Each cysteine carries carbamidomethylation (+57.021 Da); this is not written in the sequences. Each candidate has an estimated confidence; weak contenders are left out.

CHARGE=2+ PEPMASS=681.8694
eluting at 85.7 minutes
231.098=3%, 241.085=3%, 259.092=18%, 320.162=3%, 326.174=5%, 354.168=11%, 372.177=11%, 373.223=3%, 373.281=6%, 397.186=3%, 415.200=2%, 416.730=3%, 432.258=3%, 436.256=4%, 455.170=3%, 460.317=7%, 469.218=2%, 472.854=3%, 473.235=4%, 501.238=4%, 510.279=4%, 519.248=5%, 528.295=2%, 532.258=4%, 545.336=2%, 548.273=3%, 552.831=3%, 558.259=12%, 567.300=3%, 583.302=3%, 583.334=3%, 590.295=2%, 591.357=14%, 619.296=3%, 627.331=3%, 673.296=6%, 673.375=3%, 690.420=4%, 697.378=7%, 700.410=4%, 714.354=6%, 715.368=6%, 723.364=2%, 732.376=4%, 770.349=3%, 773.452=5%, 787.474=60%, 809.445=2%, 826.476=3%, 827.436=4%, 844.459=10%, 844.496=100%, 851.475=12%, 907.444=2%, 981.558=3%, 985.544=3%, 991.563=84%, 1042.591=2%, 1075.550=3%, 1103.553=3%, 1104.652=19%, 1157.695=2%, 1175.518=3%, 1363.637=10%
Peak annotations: y8 844.496, y9 991.563, y7 787.474, y10 1104.652, b2 259.092, y5 591.357, b5-H2O 558.259, b3 372.177, b3-H2O 354.168, y4 460.317, y3 373.281, b4 519.248, y6 690.420, b4-H2O 501.238, a10 1075.550, b10 1103.553, a2 231.098, y8-H2O 826.476, b2-H2O 241.085, y10++ 552.831, internal PVMS 415.200
Peptide call: EEIFGPVMSILK (0.80); EEIFGPVMSLLK (0.20)
The sequence fits with Ile and with Leu.

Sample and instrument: Source species: Adineta vaga. Sample details: material: whole animal soluble protein extract. Peptides were generated by digestion with trypsin. Spectrometer: timsTOF Pro.